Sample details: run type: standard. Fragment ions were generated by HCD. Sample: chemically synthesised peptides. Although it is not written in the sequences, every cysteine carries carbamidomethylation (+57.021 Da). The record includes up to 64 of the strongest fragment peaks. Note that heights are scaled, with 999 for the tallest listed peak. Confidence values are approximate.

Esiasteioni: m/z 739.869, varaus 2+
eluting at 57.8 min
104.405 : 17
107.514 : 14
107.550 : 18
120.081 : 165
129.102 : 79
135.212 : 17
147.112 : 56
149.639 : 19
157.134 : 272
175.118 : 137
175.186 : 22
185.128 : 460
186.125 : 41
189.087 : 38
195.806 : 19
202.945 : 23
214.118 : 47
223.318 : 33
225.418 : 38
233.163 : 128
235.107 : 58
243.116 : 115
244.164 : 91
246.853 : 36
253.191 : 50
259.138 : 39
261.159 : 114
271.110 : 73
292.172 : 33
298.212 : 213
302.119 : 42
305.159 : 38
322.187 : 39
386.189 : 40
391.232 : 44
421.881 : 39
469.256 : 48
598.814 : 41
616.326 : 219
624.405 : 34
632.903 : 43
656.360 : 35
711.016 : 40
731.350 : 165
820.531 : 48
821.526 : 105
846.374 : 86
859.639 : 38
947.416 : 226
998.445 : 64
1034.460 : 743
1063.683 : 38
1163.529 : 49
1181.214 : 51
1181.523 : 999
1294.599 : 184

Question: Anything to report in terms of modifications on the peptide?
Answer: No modification to report.

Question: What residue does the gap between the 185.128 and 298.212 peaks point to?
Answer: The gap amounts to 113.084; the matching residue is leucine or isoleucine (L/I) at residue mass 113.084.

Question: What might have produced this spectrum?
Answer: ALIFSTDDFFFR (0.99)

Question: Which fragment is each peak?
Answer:
imm F 120.081
a2 157.134
y1 175.118
b2 185.128
ST internal 189.087
IF-CO internal 233.163
FS internal 235.107
IF internal 261.159
b3 298.212
y2-NH3 305.159
y2 322.187
y3 469.256
y4 616.326
y5 731.350
y6 846.374
y7 947.416
y8 1034.460
y9 1181.523
y10 1294.599

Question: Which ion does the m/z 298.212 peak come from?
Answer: The peak at m/z 298.212 comes from b3, that is, the first 3 residues (ALI), charge 1+.

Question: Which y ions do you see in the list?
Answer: y1, y2, y3, y4, y5, y6, y7, y8, y9 and y10.

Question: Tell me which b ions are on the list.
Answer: b2 and b3.